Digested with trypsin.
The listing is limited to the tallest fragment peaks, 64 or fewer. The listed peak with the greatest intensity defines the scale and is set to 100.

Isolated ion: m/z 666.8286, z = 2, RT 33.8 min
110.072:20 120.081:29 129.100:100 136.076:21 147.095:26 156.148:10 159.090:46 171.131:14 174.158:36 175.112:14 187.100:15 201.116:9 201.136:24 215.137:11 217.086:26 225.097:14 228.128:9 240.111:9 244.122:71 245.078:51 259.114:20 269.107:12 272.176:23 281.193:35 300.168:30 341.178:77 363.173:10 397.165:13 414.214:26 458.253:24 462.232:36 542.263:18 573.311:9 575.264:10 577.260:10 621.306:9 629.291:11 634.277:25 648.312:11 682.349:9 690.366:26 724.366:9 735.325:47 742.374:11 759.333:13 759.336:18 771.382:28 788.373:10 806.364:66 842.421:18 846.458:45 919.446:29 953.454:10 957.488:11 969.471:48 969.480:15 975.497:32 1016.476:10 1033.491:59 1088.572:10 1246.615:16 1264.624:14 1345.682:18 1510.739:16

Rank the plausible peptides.
LWNLATGN[+0.9840]SEAR, 99%

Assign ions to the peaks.
  806.364 y8+
  1033.491 y10+
  735.325 y7+
  159.090 imm. W
  462.232 y4+
  300.168 b2+
  919.446 y9+
  414.214 b3+
  634.277 y6+
  272.176 a2+
  577.260 y5+
  1016.476 y10-NH3+
  682.349 b6-NH3+